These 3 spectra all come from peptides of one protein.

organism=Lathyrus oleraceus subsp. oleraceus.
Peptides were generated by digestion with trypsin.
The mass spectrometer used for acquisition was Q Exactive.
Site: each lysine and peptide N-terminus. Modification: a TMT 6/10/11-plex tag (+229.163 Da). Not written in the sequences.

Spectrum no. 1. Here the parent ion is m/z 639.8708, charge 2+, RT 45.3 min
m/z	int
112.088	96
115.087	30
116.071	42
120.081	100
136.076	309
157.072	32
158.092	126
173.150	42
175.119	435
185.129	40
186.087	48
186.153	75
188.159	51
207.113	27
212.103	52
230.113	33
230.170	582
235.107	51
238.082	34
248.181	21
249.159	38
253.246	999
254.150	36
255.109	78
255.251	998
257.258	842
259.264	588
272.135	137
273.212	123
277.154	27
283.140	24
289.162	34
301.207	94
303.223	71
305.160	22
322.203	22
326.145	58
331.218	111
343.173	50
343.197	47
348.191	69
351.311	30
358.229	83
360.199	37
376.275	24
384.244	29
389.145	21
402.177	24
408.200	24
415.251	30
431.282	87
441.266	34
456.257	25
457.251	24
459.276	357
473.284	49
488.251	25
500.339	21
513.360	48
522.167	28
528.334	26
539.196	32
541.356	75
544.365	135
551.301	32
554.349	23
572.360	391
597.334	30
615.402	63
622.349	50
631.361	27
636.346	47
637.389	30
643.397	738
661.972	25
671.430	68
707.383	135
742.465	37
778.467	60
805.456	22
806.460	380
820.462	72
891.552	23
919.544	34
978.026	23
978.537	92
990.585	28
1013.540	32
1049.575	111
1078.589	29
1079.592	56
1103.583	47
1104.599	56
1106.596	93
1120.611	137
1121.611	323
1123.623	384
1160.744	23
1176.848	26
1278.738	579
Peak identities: 175.119 (y1+ +R); 289.162 (y2+ +N); 707.383 (y6+); 820.462 (y7+ +L); 331.218 (b1+ +T); 459.276 (b2+ +Q); 572.360 (b3+ +L); 671.430 (b4+ +V); 742.465 (b5+ +A); 990.585 (b7+ +TF); 158.092 (y1-NH3+); 272.135 (y2-NH3+); 441.266 (b2-H2O+); 554.349 (b3-H2O+); 303.223 (a1+); 431.282 (a2+); 544.365 (a3+); 631.361 (precursor-NH3++); 1278.738 (precursor+); 112.088 (Imm-R-NH3); 120.081 (Imm-F); 230.170 (tag ion)
Plausible peptides:
#1 TQLVATFNR - 0.99

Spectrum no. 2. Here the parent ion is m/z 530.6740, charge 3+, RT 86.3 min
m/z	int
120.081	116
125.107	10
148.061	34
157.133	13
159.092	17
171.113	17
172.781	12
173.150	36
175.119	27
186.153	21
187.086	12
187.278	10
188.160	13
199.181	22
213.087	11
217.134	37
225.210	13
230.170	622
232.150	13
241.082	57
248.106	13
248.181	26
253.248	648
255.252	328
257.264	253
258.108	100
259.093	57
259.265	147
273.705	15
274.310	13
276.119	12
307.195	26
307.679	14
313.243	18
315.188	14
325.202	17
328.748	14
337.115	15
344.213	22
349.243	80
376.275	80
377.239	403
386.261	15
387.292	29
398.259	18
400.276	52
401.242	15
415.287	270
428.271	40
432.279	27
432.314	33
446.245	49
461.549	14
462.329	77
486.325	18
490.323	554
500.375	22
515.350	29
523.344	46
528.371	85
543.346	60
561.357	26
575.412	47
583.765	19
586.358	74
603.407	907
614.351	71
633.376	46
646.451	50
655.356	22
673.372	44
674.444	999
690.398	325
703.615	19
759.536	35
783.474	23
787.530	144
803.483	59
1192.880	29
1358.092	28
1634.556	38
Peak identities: 148.061 (y1+ +E); 276.119 (y2+ +Q); 633.376 (y3+ +K); 690.398 (y4+ +G); 803.483 (y5+ +L); 377.239 (b1+ +F); 490.323 (b2+ +I); 603.407 (b3+ +L); 674.444 (b4+ +A); 787.530 (b5+ +L); 258.108 (y2-H2O+); 259.093 (y2-NH3+); 673.372 (y4-NH3+); 349.243 (a1+); 462.329 (a2+); 575.412 (a3+); 646.451 (a4+); 759.536 (a5+); 171.113 (internal-LG); 387.292 (internal-GK-CO); 415.287 (internal-GK); 486.325 (internal-KQ); 528.371 (internal-LGK); 543.346 (internal-GKQ); 120.081 (Imm-F); 230.170 (tag ion)
Plausible peptides:
#1 FILALLGKQE - 0.99

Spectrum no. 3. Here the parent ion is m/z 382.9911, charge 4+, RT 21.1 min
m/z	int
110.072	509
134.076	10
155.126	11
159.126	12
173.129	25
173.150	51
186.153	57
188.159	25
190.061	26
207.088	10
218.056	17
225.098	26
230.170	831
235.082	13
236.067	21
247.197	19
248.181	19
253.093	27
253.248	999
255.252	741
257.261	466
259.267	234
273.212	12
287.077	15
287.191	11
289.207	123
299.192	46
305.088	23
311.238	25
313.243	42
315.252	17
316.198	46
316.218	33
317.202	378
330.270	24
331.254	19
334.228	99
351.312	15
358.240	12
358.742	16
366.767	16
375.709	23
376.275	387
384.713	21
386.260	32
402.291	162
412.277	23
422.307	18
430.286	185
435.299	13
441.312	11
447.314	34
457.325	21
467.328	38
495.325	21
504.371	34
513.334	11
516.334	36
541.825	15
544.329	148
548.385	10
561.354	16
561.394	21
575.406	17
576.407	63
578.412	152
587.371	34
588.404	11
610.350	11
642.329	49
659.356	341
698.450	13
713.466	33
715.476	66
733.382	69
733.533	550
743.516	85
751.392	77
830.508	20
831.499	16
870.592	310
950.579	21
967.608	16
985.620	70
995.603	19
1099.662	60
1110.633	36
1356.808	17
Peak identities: 376.275 (y1+ +K); 733.533 (y2+ +K); 870.592 (y3+ +H); 985.620 (y4+ +D); 1099.662 (y5+ +N); 317.202 (b1+ +S); 430.286 (b2+ +I); 544.329 (b3+ +N); 659.356 (b4+ +D); 967.608 (y4-H2O+); 541.825 (y5-NH3++); 412.277 (b2-H2O+); 642.329 (b4-NH3+); 289.207 (a1+); 402.291 (a2+); 516.334 (a3+); 610.350 (internal-DHK); 110.072 (Imm-H); 230.170 (tag ion)
Plausible peptides:
#1 SINDHKK - 0.99

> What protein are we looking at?
Annexin (KIW84_056064, A0A9D4WX61, Pisum sativum).

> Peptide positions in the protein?
TQLVATFNR (199-207), SINDHKK (238-244), FILALLGKQE (306-315).

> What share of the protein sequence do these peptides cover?
26 of 315 residues covered (8%).